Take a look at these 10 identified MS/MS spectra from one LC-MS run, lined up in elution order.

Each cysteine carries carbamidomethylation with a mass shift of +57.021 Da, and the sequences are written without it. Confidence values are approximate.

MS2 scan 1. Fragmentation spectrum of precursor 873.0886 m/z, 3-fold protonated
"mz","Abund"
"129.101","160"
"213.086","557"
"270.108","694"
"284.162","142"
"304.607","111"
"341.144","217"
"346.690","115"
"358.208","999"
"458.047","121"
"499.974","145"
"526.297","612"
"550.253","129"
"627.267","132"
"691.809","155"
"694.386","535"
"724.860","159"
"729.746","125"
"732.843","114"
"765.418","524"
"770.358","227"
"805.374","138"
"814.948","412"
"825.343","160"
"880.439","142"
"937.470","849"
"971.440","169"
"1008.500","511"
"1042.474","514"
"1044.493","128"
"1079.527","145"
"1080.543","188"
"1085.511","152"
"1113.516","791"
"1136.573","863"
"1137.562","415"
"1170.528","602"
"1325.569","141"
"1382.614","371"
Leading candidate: AAEEEVRDAAAGPDVGAAGDAPAPAPNK
Chance of being right: 0.99
Chemical formula: C109H173N33O42
Calculated mass: 2616.2416 Da
Protein match: Diacylglycerol O-acyltransferase 1 (DGAT1, O75907)
Order taken from the database: A1-A9, P13-D14, G16-A17, P22-A23, P24-A25, P26-K28
Peak annotations:
- y1-H2O, 129.101
- int PD, 213.086
- int GPD, 270.108
- int AGPD, 341.144
- y3, 358.208
- y5, 526.297
- b14^2, 691.809
- y7, 694.386
- y8, 765.418
- b17^2, 805.374
- y9, 880.439
- y10, 937.470
- b9, 971.440
- y11, 1008.500
- b10, 1042.474
- a11, 1085.511
- b11, 1113.516
- y13, 1136.573
- b12, 1170.528
- b14, 1382.614

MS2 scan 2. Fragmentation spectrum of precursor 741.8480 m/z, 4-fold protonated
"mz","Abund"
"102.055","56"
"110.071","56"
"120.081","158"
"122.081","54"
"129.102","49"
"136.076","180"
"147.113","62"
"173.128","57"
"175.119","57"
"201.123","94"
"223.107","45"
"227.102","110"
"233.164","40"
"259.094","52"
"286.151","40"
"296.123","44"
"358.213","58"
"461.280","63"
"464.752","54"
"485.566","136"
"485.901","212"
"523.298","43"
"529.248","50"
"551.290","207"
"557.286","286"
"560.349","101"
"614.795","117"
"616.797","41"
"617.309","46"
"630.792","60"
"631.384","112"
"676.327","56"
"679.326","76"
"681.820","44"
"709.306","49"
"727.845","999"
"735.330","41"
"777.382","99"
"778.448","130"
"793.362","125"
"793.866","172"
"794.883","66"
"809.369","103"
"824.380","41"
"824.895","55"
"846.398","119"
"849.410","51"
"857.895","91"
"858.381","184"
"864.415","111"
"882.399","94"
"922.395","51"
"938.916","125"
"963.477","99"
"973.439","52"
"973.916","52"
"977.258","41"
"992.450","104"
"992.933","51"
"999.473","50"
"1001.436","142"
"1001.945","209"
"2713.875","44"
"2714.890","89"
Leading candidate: ERPPAPESVGTEEMPEDGEPDAAELRR
Chance of being right: 0.99
Chemical formula: C122H194N36O48S
Calculated mass: 2963.3567 Da
Protein match: E3 ubiquitin-protein ligase synoviolin (SYVN1, Q86TM6)
Order taken from the database: E1-R2, P3-A5, P6-E7, G10-T11, G18-D21, A22-R26
Peak annotations:
- a1, 102.055
- y1, 175.119
- int PE, 227.102
- int EE, 259.094
- b2, 286.151
- y6^2, 358.213
- y13^3, 485.566
- y13^3+i, 485.901
- a5, 523.298
- y14^3, 529.248
- b5, 551.290
- y10^2, 557.286
- y11^2, 614.795
- b12-H2O^2, 616.797
- y12^2, 679.326
- b13-NH3^2, 681.820
- y13^2, 727.845
- b7, 777.382
- y14^2, 793.362
- y14^2+i, 793.866
- b8-H2O, 846.398
- y15^2, 857.895
- b8, 864.415
- y16^2, 922.395
- b9, 963.477
- y18-H2O^2, 992.450
- y18-NH3^2, 992.933
- y18^2, 1001.436
- y18^2+i, 1001.945

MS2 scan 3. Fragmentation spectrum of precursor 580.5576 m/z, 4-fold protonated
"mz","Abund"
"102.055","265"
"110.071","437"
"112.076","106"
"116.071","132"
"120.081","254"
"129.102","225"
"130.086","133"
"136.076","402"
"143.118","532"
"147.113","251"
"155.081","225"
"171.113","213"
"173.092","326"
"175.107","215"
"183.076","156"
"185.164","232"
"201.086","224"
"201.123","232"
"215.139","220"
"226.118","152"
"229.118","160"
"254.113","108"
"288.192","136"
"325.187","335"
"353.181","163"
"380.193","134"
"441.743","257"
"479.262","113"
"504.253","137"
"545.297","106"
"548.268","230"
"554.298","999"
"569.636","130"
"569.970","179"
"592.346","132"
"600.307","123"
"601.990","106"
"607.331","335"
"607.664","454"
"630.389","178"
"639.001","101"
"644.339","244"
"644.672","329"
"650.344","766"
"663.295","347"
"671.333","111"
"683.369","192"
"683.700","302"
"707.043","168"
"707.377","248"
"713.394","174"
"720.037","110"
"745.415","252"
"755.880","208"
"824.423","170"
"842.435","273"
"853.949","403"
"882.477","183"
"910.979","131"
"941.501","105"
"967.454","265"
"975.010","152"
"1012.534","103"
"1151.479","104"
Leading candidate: EAAVELSQLRDPQHDLDRVK
Chance of being right: 0.99
Chemical formula: C98H163N31O34
Calculated mass: 2318.1979 Da
Order taken from the database: E1-A2, S7-L9, R10-D11, P12-Q13, L16-V19
Peak annotations:
- a1, 102.055
- imm. H, 110.071
- y1-H2O, 129.102
- y1-NH3, 130.086
- int AV-CO, 143.118
- y1, 147.113
- int AV, 171.113
- a2, 173.092
- b2-H2O, 183.076
- b2, 201.086
- int LS, 201.123
- int PQ, 226.118
- int VE, 229.118
- b3-H2O, 254.113
- b4-H2O, 353.181
- y7^2, 441.743
- y9-H2O^2, 545.297
- y9^2, 554.298
- y14^3, 569.636
- y14^3+i, 569.970
- y15^3, 607.331
- y15^3+i, 607.664
- y5, 630.389
- y16^3, 650.344
- y17^3, 683.369
- y17^3+i, 683.700
- y18^3, 707.043
- y18^3+i, 707.377
- y6, 745.415
- y14^2, 853.949
- y7, 882.477
- b9, 941.501
- y16^2, 975.010

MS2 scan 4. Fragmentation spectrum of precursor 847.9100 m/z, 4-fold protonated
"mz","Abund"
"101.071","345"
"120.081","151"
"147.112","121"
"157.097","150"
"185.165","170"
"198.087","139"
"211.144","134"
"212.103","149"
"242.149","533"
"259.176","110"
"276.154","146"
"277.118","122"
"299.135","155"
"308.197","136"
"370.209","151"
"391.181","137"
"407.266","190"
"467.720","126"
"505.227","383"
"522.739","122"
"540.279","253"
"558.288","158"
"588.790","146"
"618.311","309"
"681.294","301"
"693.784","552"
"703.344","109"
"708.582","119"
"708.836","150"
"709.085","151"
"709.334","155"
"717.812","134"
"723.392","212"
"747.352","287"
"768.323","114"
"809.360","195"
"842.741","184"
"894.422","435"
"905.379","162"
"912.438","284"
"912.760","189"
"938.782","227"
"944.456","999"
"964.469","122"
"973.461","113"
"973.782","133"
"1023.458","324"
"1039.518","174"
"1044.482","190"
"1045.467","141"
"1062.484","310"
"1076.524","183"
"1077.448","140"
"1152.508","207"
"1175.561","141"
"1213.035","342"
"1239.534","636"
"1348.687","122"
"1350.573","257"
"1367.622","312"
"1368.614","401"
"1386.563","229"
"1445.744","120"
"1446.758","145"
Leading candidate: AGLQTSPPIVPLDRETQAQPPDGDHSPGNHEQ
Chance of being right: 0.90
Chemical formula: C143H222N44O52
Calculated mass: 3387.6080 Da
Protein match: Peroxisomal membrane protein PEX16 (PEX16, Q9Y5Y5)
Order taken from the database: A1-L3, P8-V10, P11-Q19, P20-D22, G23-D24, P27-Q32
Peak annotations:
- a2, 101.071
- y3-H2O^2, 198.087
- b3, 242.149
- int PPI, 308.197
- b4, 370.209
- int PPIV, 407.266
- b6-H2O, 540.279
- b6, 558.288
- y6, 681.294
- y13^2, 693.784
- y7, 768.323
- y8, 905.379
- y26^3, 944.456
- y27^3, 973.461
- y10, 1077.448
- y22^2, 1213.035
- y25^2, 1367.622
- y13, 1386.563
Another precursor seems to contribute: LVNM(ox)QTSGSQIQSEEFELNDEK/3 at m/z 848.06, with y1 147.112, y2 276.154, y3 391.181, y4 505.227, y5 618.311, b6 703.344, y6 747.352, y7 894.422, y8 1023.458, b10 1062.484, y9 1152.508, y10 1239.534

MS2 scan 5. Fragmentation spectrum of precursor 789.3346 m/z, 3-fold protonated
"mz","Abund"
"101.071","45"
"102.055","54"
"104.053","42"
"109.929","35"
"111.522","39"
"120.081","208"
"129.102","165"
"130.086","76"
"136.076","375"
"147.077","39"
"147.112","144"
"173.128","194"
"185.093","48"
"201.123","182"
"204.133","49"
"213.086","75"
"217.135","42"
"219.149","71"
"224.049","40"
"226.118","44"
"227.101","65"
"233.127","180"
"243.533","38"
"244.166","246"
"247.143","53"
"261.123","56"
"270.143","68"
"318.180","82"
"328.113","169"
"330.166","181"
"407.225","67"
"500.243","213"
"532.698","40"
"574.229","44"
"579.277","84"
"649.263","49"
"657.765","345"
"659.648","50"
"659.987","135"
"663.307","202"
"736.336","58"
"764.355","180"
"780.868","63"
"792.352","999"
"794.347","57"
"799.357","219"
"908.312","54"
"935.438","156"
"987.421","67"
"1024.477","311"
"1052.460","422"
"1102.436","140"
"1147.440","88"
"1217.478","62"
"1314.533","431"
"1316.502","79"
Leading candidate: RVEDYEPYPDDGMGYGDYPK
Chance of being right: 0.99
Chemical formula: C105H144N24O37S
Calculated mass: 2364.9845 Da
Protein match: NADH dehydrogenase [ubiquinone] 1 beta subcomplex subunit 8, mitochondrial (NDUFB8, O95169)
Order taken from the database: R1-D4, P7-Y8, G12-M13, G14-Y15, G16-D17
Peak annotations:
- imm. E, 102.055
- imm. M, 104.053
- b2-NH3^2, 120.081
- y1-H2O, 129.102
- y1-NH3, 130.086
- imm. Y, 136.076
- y1, 147.112
- int PD-CO, 185.093
- int PD, 213.086
- int EP, 227.101
- int PY-CO, 233.127
- y2, 244.166
- int PY, 261.123
- int PDD, 328.113
- y3, 407.225
- b4, 500.243
- y5, 579.277
- y12-NH3^2, 649.263
- y12^2, 657.765
- b5, 663.307
- a6, 764.355
- b6, 792.352
- y7, 799.357
- y9, 987.421
- b8, 1052.460
- y10, 1102.436
- y11, 1217.478
- y12, 1314.533

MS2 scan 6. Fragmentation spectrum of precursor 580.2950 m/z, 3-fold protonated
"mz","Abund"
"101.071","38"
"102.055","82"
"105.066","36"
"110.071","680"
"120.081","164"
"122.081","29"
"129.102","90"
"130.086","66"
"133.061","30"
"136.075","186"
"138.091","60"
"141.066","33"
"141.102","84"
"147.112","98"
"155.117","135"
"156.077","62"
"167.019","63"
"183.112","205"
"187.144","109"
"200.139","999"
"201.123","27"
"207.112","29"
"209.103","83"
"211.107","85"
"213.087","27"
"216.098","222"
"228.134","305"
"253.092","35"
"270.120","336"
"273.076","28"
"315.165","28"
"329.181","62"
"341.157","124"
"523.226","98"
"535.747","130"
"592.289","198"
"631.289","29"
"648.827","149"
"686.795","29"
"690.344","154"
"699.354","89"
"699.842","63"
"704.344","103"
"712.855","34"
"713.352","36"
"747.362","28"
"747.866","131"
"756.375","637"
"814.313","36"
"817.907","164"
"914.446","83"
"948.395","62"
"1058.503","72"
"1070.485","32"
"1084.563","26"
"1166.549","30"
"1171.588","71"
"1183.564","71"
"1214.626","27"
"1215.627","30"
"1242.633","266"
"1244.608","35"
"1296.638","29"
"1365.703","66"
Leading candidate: NLSQILSDREEIAHN
Chance of being right: 0.99
Chemical formula: C72H119N23O27
Calculated mass: 1737.8646 Da
Protein match: Stomatin (STOM, P27105)
Order taken from the database: N1-L2, S7-I12
Peak annotations:
- imm. Q, 101.071
- imm. E, 102.055
- imm. H, 110.071
- y1, 133.061
- int LS-H2O, 183.112
- a2, 200.139
- int LS, 201.123
- int AH, 209.103
- b2-NH3, 211.107
- int SQ, 216.098
- b2, 228.134
- y2-NH3, 253.092
- y2, 270.120
- b3, 315.165
- int LSQ, 329.181
- y3, 341.157
- y9^2, 535.747
- y10^2, 592.289
- y11^2, 648.827
- y12-NH3^2, 704.344
- y12^2, 712.855
- y12^2+i, 713.352
- y13-H2O^2, 747.362
- y13-NH3^2, 747.866
- y13^2, 756.375
- y9, 1070.485
- y10-NH3, 1166.549
- y10, 1183.564
- y11, 1296.638

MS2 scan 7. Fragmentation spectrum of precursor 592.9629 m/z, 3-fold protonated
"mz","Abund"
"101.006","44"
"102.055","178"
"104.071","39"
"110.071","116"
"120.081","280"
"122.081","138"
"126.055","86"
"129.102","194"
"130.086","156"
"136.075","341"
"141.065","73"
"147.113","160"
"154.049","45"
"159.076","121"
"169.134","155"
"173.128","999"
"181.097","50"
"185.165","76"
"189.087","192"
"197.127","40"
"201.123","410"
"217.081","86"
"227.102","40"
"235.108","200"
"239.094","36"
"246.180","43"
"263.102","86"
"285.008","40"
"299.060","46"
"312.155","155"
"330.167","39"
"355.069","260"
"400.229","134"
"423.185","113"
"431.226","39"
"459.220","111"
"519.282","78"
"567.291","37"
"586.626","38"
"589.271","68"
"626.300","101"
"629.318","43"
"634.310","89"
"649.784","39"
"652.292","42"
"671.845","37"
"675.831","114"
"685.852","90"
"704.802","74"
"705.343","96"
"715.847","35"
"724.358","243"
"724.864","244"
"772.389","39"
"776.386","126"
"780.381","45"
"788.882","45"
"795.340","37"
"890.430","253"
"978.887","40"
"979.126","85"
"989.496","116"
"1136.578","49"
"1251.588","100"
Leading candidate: SLEPVDFVNAADESRK
Chance of being right: 0.99
Chemical formula: C76H121N21O28
Calculated mass: 1775.8690 Da
Protein match: Serpin B13 (SERPINB13, Q9UIV8)
Order taken from the database: S1-L2, E13-R15
Peak annotations:
- imm. E, 102.055
- imm. F, 120.081
- y1-H2O, 129.102
- y1-NH3, 130.086
- y1, 147.113
- int PV-CO, 169.134
- a2, 173.128
- int ES-CO, 189.087
- int PV, 197.127
- b2, 201.123
- int ES, 217.081
- int EP, 227.102
- int DF-CO, 235.108
- int DF, 263.102
- b3-H2O, 312.155
- b3, 330.167
- int PVDF, 459.220
- y4, 519.282
- y11^2, 626.300
- y5, 634.310
- y12^2, 675.831
- y6, 705.343
- y13-NH3^2, 715.847
- y13^2, 724.358
- y13^2+i, 724.864
- y7, 776.386
- y14-NH3^2, 780.381
- y14^2, 788.882
- y8, 890.430
- y9, 989.496
- y10, 1136.578
- y11, 1251.588

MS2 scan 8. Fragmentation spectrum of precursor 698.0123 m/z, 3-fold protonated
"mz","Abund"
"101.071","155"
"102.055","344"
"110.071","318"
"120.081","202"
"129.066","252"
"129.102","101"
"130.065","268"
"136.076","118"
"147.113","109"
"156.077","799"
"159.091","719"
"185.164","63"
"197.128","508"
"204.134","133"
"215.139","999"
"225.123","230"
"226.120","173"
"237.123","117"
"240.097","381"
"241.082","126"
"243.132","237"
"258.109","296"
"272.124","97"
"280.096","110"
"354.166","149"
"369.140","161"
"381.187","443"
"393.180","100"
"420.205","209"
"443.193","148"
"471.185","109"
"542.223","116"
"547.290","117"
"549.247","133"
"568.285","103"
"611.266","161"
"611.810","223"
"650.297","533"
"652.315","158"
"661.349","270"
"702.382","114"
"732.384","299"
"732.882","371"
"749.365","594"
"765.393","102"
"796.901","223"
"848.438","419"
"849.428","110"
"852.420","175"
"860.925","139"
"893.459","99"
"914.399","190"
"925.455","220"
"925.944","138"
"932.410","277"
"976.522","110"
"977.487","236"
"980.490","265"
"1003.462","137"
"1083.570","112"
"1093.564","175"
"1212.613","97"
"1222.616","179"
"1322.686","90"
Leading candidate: EIEQEAAVELSQLRDPQH
Chance of being right: 0.99
Chemical formula: C88H142N26O33
Calculated mass: 2091.0233 Da
Protein match: Cytochrome b-c1 complex subunit Rieske, mitochondrial (UQCRFS1, P47985)
Order taken from the database: E1-I2, R14-D15, P16-Q17
Peak annotations:
- imm. Q, 101.071
- a1, 102.055
- imm. H, 110.071
- y1, 156.077
- a2, 215.139
- b2-H2O, 225.123
- int PQ, 226.120
- y4-NH3^2, 240.097
- b2, 243.132
- int EQ, 258.109
- int EAA, 272.124
- b3-H2O, 354.166
- y3, 381.187
- y9^2, 547.290
- b5-H2O, 611.266
- y10^2, 611.810
- y5, 652.315
- y11^2, 661.349
- y13^2, 732.384
- y13^2+i, 732.882
- y6, 765.393
- y14^2, 796.901
- b8-H2O, 852.420
- y15^2, 860.925
- y7, 893.459
- y16^2, 925.455
- y8, 980.490
- y9, 1093.564
- y10, 1222.616

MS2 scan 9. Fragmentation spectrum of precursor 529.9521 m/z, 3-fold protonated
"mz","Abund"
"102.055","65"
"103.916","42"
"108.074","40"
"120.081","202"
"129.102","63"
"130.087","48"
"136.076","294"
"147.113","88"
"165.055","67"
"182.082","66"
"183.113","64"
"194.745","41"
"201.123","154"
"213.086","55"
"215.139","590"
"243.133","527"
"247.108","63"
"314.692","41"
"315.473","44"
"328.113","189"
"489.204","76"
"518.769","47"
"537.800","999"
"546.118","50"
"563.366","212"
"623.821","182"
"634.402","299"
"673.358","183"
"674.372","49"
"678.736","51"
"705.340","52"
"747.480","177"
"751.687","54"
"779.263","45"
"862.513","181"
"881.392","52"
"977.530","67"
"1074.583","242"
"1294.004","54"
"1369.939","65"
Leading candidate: LEVGDPDDLAFLRK
Chance of being right: 0.99
Chemical formula: C71H114N18O23
Calculated mass: 1586.8304 Da
Protein match: Mannosyl-oligosaccharide glucosidase (MOGS, Q13724)
Order taken from the database: L1-E2, G4-D5, F11-R13
Peak annotations:
- imm. E, 102.055
- imm. F, 120.081
- y1-H2O, 129.102
- y1-NH3, 130.087
- y1, 147.113
- int DP, 213.086
- a2, 215.139
- b2, 243.133
- int DPD, 328.113
- y9^2, 537.800
- y4, 563.366
- y11^2, 623.821
- y5, 634.402
- y12^2, 673.358
- y6, 747.480
- y7, 862.513
- y8, 977.530
- y9, 1074.583

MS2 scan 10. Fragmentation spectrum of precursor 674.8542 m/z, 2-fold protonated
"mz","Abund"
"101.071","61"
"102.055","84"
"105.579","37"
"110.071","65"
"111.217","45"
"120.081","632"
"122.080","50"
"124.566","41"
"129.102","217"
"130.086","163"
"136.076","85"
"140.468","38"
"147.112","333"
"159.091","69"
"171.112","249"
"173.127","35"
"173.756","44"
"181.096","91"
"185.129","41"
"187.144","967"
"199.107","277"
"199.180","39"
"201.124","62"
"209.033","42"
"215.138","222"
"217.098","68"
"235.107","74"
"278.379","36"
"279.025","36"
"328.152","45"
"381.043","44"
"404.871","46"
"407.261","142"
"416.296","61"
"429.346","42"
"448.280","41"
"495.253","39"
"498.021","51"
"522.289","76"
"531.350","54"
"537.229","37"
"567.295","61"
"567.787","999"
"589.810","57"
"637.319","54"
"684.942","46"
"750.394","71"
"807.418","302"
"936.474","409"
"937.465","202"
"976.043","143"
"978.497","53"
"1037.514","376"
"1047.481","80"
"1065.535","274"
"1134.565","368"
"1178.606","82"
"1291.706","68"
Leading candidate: TLPTQ(deam)GIDDFLK
Chance of being right: 0.99
Chemical formula: C61H97N13O21
Calculated mass: 1347.6922 Da
Protein match: Cytochrome P450 4F11 (CYP4F11, Q9HBI6)
Order taken from the database: T1-L2, F10-L11
Peak annotations:
- imm. F, 120.081
- y1-H2O, 129.102
- y1-NH3, 130.086
- y1, 147.112
- int GI, 171.112
- int PT-H2O, 181.096
- a2, 187.144
- int PT, 199.107
- b2, 215.138
- int PTQ(deam), 328.152
- y3, 407.261
- y4, 522.289
- y10^2, 567.787
- y5, 637.319
- y6, 750.394
- y7, 807.418
- y8, 936.474
- y9, 1037.514
- y10, 1134.565

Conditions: The sample was sourced from Homo sapiens. Sample conditions: method: Q Exactive, LC-MS/MS. These are HCD spectra.